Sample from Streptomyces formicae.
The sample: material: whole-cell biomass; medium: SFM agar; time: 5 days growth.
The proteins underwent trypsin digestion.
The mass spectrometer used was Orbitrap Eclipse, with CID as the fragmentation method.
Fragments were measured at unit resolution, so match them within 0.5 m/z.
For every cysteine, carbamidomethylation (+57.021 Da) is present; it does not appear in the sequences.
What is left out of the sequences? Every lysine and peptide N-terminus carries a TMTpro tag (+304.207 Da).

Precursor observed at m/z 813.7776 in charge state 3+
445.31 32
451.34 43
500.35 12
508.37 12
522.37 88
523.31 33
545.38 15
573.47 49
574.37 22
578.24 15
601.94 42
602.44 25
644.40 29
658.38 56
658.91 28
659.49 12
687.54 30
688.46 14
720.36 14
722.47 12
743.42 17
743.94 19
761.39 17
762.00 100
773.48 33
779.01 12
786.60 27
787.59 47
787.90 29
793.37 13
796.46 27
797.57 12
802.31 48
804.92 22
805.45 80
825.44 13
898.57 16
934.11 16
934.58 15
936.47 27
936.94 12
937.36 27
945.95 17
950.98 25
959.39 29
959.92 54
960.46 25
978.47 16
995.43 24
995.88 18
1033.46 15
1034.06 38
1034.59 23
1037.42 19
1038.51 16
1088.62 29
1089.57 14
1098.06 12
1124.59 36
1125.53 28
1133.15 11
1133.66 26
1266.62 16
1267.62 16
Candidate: VAVIVSSGAGGLSTYEAQAQAR [99%]
PTMs: only the fixed ones | Molecular formula: C99[13C]7H176N28[15N]2O35 | Error: +0.8 ppm | Bonds covered: 12 of 21 | Protein: 3-oxoacyl-[acyl-carrier-protein] synthase 2 (KY5_6718, A0A291QJQ2) | Protein's organism: Streptomyces formicae | Measured neutral mass: 2438.311 Da | Order not fixed by the main ion series: V1-I4, S6-G11, Q20-A21
Assigned peaks:
445.31: y4+
573.47: y5+
601.94: b11++
644.40: y6+
658.38: b12++
687.54: b4+
688.46: b4+ isotope
773.48: y7+
786.60: b5+
898.57: b16++
936.47: y8+
1034.06: b19++
1037.42: y9+
1038.51: y9+ isotope
1088.62: b9+ or b20-H2O++
1124.59: y10+
1125.53: y10+ isotope
1133.15: b21++